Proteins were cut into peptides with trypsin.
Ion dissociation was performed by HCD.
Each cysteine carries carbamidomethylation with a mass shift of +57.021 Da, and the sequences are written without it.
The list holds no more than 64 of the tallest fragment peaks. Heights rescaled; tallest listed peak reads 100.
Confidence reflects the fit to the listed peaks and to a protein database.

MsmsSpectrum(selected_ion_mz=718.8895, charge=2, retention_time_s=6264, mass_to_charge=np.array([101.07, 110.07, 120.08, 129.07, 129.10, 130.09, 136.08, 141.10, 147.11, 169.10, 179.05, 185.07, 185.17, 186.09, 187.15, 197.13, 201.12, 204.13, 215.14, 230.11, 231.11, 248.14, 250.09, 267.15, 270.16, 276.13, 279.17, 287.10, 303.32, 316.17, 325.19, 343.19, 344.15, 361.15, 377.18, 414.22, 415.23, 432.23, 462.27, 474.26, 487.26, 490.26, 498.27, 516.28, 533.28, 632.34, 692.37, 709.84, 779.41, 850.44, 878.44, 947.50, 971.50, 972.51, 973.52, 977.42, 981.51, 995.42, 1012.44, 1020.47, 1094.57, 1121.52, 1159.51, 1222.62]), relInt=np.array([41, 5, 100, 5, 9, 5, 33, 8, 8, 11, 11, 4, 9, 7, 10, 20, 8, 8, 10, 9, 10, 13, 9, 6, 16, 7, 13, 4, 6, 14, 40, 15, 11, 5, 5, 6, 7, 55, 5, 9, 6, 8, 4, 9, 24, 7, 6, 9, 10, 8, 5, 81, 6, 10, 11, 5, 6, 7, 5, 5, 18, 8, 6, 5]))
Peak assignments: 120.08 imm(F), 947.50 y9, 432.23 y4, 101.07 imm(Q), 325.19 b3-H2O, 533.28 y5, 197.13 b2-H2O, 1094.57 y10, 343.19 b3, 316.17 internal-FPA, 248.14 internal-QF-CO, 169.10 internal-PA, 187.15 a2, 215.14 b2, 779.41 y7, 230.11 internal-TQ, 129.10 y1-H2O, 516.28 internal-PAFVT, 474.26 y9++, 141.10 internal-PA-CO, 147.11 y1, 850.44 y8, 490.26 b4, 201.12 internal-VT, 204.13 y2, 415.23 internal-PAFV, 632.34 y6, 276.13 internal-QF, 414.22 y4-H2O, 377.18 internal-TQF, 462.27 a4, 1222.62 y11, 130.09 y1-NH3
Best candidate: LTQFPAFVTPMGK (fairly confident)
Modifications: none | Theoretical neutral mass: 1435.7534 Da | Matched intensity: 70%